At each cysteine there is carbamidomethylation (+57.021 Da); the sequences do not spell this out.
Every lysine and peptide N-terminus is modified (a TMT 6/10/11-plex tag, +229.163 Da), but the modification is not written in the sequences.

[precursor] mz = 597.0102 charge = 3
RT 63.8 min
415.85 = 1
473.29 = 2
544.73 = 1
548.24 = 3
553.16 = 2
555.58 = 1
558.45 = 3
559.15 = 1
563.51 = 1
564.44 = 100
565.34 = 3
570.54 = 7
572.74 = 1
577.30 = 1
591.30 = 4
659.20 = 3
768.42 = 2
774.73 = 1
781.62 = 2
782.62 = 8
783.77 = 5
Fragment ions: b6 2+ at 659.20, precursor-H3PO4 3+ at 564.44, precursor-H2O 3+ at 591.30
Proposed peptide: RMS[Phospho]FQKPK
Match probability: 90%
Not ruled out: none
Modified residues: phosphorylation on S3 | Formula: C69[13C]12H137N17[15N]3O20PS | Precursor mass error: -0.1 ppm | Share of listed intensity explained: 70% | Cleavages seen: 1 of 7 | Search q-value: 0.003 | Protein's organism: Mus musculus | Measured neutral mass: 1788.009 Da

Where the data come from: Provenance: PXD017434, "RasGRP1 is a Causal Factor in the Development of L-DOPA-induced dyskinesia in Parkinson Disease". The sample comes from Mus musculus. Striatum lysed in RIPA, acetone precipitated, reduced/alkylated, trypsin digested, TMT labelled and pooled; phosphopeptides enriched with Fe-NTA; nanoLC on PepMap C18 (240 min gradient), Orbitrap Fusion SPS-MS3. The sample: material: striatum; treatment: L-DOPA; extract: phosphopeptide enrichment (Fe-NTA). The enzyme used for digestion was trypsin. Which instrument and fragmentation? Orbitrap Fusion and CID. Fragment masses are of low resolution, good to about 0.5 m/z.